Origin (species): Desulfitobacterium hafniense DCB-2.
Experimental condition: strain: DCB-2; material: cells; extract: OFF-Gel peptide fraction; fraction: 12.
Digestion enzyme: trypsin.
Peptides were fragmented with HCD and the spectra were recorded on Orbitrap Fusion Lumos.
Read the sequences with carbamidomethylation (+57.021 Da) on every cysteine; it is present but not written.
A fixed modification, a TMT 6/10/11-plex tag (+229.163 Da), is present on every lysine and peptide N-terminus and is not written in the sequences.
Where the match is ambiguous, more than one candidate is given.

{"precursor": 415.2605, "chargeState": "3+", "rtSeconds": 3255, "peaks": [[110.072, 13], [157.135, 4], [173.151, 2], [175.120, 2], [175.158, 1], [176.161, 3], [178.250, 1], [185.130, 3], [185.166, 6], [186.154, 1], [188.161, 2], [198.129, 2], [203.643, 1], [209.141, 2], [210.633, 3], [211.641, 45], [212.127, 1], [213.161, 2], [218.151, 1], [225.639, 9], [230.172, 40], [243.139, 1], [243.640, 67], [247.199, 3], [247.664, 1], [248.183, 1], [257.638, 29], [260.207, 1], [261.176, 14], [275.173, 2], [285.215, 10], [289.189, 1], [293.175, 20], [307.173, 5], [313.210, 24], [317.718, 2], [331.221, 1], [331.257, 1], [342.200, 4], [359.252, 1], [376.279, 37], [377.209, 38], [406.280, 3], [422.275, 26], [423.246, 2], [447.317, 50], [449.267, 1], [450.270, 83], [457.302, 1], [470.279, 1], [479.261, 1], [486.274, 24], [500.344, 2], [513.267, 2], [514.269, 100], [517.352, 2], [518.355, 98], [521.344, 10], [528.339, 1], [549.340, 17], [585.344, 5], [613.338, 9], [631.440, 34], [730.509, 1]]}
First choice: M(+15.99)HVIAAK - almost certain
Calculated mass: 1242.7524 Da | Precursor error: +5.8 ppm | Cleavages seen: 6 of 6 | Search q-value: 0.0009 | Source protein: Serine hydroxymethyltransferase (glyA, B8FZ69) | Protein positions: 264-270 | Organism: Desulfitobacterium hafniense
Ions assigned: 514.269 = b(2); 518.355 = y(3); 450.270 = b(2)-CH4SO; 447.317 = y(2); 230.172 = intact tag; 377.209 = b(1); 376.279 = y(1); 631.440 = y(4); 257.638 = b(2)²⁺; 486.274 = a(2); 549.340 = b(3)-CH4SO; 110.072 = imm H; 613.338 = b(3); 185.166 = VI-CO internal; 307.173 = b(3)²⁺; 585.344 = a(3); 157.135 = IA-CO internal; 185.130 = IA internal; 213.161 = VI internal; 500.344 = y(3)-H2O; 730.509 = y(5); 359.252 = y(1)-NH3